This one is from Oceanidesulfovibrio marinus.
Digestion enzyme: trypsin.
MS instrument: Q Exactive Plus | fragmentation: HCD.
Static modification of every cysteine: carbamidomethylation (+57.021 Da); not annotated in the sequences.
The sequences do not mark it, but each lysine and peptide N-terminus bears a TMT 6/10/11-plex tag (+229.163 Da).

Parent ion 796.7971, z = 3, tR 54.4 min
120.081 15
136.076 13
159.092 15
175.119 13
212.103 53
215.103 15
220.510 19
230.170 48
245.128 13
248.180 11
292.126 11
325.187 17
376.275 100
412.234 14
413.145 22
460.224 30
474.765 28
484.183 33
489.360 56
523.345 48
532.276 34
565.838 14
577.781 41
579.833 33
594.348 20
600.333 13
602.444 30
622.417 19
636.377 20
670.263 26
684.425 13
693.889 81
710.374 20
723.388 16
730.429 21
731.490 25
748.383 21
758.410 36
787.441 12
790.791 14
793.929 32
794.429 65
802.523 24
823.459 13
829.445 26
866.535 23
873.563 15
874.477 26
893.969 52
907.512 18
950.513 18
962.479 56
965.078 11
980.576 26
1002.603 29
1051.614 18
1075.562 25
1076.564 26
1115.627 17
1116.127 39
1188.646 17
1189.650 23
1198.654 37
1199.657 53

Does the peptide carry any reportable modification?
Yes, it carries deamidation on Q12.

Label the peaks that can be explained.
376.275 → y1 +K
489.360 → y2 +I
602.444 → y3 +I
731.490 → y4 +Q[Deamidated]
802.523 → y5 +A
873.563 → y6 +A
1002.603 → y7 +E
965.078 → y13(2+)
460.224 → b2 +DD
474.765 → b4(2+) +MK
579.833 → b6(2+) +PI
636.377 → b7(2+) +L
693.889 → b8(2+) +D
758.410 → b9(2+) +E
793.929 → b10(2+) +A
829.445 → b11(2+) +A
893.969 → b12(2+) +Q[Deamidated]
950.513 → b13(2+) +I
790.791 → parent-H2O(3+)
230.170 → cleaved tag

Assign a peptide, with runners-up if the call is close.
* DDMKPILDEAAQ[Deamidated]IIK, probability 0.99